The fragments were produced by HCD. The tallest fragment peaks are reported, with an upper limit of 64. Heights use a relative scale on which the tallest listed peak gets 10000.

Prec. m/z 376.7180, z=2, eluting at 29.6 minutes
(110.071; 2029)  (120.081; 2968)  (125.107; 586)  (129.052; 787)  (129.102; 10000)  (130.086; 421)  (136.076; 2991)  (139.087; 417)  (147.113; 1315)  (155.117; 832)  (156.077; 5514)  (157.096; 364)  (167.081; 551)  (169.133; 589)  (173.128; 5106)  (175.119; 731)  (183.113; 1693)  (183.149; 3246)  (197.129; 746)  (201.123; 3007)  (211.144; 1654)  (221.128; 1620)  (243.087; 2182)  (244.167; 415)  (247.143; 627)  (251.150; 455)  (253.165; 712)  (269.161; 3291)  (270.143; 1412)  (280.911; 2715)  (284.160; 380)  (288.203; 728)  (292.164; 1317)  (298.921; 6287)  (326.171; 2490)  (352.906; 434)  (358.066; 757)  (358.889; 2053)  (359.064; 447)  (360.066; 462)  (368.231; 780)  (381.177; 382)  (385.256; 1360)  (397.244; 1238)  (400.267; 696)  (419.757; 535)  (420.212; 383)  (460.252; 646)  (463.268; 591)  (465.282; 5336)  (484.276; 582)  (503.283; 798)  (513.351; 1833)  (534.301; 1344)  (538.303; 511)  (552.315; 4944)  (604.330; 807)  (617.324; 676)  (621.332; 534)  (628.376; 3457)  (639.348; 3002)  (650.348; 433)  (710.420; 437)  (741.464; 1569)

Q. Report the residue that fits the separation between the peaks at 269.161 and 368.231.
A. The residue matching the gap of 99.070 is valine (V), residue mass 99.068.

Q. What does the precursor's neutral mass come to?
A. (m/z − 1.00728) × 2 = 751.421 Da.

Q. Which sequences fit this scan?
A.
1) LSSPVLH, 0.99

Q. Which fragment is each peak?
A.
| m/z | ion |
|---|---|
| 110.071 | imm. H |
| 156.077 | y1 |
| 173.128 | a2 |
| 183.113 | b2-18 |
| 201.123 | b2 |
| 251.150 | y2-18 |
| 269.161 | y2 |
| 270.143 | b3-18 |
| 284.160 | SPV internal |
| 368.231 | y3 |
| 397.244 | SPVL internal |
| 465.282 | y4 |
| 484.276 | b5 |
| 534.301 | y5-18 |
| 552.315 | y5 |
| 621.332 | y6-18 |
| 639.348 | y6 |